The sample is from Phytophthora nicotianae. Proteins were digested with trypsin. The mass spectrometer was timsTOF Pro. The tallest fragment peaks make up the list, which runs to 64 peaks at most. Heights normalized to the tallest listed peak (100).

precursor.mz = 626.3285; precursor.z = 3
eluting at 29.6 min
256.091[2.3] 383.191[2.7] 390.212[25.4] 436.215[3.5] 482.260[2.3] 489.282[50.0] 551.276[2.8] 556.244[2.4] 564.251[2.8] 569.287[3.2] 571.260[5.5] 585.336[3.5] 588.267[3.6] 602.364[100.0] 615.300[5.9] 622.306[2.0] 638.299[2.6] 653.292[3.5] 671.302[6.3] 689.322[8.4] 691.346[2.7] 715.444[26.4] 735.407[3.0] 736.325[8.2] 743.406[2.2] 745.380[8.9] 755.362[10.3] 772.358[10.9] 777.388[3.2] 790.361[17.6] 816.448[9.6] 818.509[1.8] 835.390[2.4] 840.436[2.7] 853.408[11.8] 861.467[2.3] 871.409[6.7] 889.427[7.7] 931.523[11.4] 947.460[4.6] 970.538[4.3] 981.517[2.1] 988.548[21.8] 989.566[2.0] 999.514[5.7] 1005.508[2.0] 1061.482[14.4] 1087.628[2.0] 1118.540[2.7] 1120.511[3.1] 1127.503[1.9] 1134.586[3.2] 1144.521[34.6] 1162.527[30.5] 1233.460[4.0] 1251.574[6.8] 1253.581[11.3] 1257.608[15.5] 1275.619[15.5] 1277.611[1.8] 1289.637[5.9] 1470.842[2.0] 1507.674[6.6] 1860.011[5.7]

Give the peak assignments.
390.212 (y3); 489.282 (y4); 602.364 (y5); 715.444 (y6); 931.523 (y8); 988.548 (y9); 1087.628 (y10); 588.267 (b5); 689.322 (b6); 790.361 (b7); 889.427 (b8); 1061.482 (b10); 1162.527 (b11); 1275.619 (b12); 585.336 (y5-NH3); 970.538 (y9-H2O); 735.407 (y14-H2O 2+); 671.302 (b6-H2O); 772.358 (b7-H2O); 871.409 (b8-H2O); 1144.521 (b11-H2O); 1257.608 (b12-H2O)

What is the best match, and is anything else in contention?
{"EPYPTTTVGDTLIVSQR": 0.99}